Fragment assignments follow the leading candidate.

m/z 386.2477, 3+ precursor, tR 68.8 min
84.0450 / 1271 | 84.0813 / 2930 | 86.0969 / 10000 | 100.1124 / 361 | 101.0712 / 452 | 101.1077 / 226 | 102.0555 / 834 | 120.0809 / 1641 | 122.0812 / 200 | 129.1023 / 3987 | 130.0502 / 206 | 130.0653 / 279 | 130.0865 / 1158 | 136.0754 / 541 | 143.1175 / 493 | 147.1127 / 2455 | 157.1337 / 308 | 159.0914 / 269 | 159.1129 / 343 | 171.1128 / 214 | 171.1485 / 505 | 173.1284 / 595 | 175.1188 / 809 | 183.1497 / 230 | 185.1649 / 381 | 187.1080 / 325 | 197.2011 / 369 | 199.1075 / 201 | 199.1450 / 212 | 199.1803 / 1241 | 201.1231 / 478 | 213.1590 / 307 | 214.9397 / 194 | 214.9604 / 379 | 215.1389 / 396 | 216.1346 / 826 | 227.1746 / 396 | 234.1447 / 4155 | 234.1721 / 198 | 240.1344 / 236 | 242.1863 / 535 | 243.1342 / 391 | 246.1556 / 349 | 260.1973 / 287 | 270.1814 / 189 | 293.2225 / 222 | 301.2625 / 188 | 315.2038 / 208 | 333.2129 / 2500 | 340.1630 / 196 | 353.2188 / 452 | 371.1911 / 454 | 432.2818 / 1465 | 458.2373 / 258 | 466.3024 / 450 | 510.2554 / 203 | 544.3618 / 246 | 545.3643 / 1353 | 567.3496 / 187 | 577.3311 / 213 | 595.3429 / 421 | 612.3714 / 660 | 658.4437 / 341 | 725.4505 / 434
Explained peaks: 84.0450 = imm. E-H2O, 84.0813 = imm. K-NH3, 86.0969 = imm. L/I, 101.0712 = imm. Q, 101.1077 = imm. K, 102.0555 = imm. E, 129.1023 = y_1-H2O, 130.0865 = y_1-NH3, 147.1127 = y_1, 159.1129 = int(VS-CO), 171.1485 = int(VV-CO), 185.1649 = int(LV-CO), 187.1080 = int(VS), 199.1450 = int(VV), 213.1590 = int(LV), 215.1389 = int(LE-CO), 216.1346 = y_2-H2O, 234.1447 = y_2, 242.1863 = b_2, 243.1342 = int(LE), 315.2038 = y_3-H2O, 333.2129 = y_3, 371.1911 = int(LEQ), 432.2818 = y_4, 466.3024 = b_4-H2O, 545.3643 = y_5, 595.3429 = b_5-NH3, 612.3714 = b_5, 725.4505 = b_6
Possible sequences:
1. LKLEQLVVSK: 99%
Formula: C53H97N13O15
Monoisotopic mass: 1155.7227 Da
Precursor mass error: -1.2 ppm
Share of listed intensity explained: 75%
Bond coverage: 6 of 9
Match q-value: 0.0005
Protein match: Helicase C-terminal domain-containing protein (PANT1444_LOCUS1989, A0A7S0DZN6)
Order not shown by the fragments: L1-K2, L3-Q5

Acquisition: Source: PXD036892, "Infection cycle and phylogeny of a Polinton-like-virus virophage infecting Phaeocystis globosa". Experimental condition: method: Q Exactive HF. Peptides were produced with trypsin as the protease. The technique used to fragment the peptides was HCD.